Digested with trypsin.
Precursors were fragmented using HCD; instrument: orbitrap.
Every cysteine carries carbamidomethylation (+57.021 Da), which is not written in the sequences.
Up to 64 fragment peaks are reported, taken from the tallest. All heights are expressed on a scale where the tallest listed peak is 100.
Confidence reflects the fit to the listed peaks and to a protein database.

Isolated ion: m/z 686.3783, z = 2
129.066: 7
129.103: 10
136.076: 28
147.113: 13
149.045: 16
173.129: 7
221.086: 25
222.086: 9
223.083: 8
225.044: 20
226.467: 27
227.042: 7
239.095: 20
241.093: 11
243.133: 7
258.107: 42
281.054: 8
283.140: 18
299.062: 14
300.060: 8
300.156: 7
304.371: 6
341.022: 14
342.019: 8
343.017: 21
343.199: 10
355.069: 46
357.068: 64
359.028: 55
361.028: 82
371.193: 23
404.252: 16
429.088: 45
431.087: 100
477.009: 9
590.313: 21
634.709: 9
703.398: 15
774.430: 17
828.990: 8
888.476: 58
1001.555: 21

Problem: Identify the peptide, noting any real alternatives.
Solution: AGELINAIADGSIK
ID confidence: 0.99

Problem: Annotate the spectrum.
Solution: b2 at 129.07, y1-H2O at 129.10, y1 at 147.11, b3 at 258.11, int. GEL at 300.16, y7-H2O++ at 343.20, b4 at 371.19, y4 at 404.25, y6 at 590.31, y7 at 703.40, y8 at 774.43, y9 at 888.48, y10 at 1001.56

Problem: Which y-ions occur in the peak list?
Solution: y1, y4, y6, y7, y8, y9 and y10.

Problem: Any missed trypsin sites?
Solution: No, none.

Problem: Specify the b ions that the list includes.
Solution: b2, b3 and b4.